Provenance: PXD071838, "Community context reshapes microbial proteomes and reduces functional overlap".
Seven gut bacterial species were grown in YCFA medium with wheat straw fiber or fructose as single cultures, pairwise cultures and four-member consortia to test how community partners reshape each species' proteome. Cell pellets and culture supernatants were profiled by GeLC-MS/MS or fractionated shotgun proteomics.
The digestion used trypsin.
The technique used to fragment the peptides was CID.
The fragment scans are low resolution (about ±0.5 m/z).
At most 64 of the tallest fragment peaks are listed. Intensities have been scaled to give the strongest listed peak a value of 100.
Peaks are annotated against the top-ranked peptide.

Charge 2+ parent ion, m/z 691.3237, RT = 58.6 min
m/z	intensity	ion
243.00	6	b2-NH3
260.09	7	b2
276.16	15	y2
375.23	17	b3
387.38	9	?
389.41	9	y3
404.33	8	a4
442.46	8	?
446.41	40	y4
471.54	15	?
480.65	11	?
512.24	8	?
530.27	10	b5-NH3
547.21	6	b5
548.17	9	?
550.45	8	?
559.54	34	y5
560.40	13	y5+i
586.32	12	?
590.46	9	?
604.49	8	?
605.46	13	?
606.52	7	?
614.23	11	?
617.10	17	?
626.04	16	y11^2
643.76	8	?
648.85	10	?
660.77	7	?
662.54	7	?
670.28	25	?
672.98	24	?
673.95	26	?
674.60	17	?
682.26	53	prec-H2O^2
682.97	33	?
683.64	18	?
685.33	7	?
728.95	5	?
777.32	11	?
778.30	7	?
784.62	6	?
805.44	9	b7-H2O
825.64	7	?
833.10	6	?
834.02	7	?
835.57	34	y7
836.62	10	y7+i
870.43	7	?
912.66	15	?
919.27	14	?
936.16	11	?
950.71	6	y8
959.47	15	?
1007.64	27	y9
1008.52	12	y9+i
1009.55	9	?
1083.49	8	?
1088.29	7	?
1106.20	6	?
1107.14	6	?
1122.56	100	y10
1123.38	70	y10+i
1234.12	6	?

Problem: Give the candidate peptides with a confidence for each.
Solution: MQDGDFELGLTR
Est. probability: 0.99
Other contenders: n/a